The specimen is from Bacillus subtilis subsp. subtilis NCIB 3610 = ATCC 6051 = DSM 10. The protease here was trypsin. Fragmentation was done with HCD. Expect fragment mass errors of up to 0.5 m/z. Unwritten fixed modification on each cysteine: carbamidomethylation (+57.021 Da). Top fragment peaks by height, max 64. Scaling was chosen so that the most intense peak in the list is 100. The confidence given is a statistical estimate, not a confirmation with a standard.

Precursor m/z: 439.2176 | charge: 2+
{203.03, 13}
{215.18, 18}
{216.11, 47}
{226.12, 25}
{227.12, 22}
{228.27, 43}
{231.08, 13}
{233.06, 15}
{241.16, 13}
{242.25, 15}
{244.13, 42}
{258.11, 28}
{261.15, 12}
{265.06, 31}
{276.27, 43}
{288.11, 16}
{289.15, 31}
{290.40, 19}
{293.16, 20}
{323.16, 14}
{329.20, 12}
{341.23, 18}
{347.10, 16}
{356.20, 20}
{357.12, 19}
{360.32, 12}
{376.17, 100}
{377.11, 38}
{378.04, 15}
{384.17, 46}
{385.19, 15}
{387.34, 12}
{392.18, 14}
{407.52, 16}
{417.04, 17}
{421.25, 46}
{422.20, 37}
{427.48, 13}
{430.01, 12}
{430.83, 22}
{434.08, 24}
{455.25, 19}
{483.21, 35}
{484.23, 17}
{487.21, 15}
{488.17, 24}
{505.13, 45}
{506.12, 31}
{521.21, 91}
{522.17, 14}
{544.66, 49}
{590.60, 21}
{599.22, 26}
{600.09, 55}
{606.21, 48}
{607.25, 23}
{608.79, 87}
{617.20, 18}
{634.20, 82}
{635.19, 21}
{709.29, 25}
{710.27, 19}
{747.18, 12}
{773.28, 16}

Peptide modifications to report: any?
No modifications to list.

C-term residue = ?
Lysine, symbol K.

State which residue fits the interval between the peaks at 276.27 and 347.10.
Taking the difference yields 70.83, in agreement with alanine (A), residue mass 71.04.

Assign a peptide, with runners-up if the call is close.
NELSSAEK
Confidence: near certain

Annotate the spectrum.
* 276.27 = y_2
* 347.10 = y_3
* 434.08 = y_4
* 521.21 = y_5
* 634.20 = y_6
* 244.13 = b_2
* 258.11 = y_2-H2O
* 226.12 = b_2-H2O
* 216.11 = a_2
* 329.20 = a_3 or y_3-H2O
* 522.17 = y_5 13C
* 635.19 = y_6 13C

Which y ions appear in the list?
y2, y3, y4, y5 and y6.

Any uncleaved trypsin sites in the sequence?
It has none.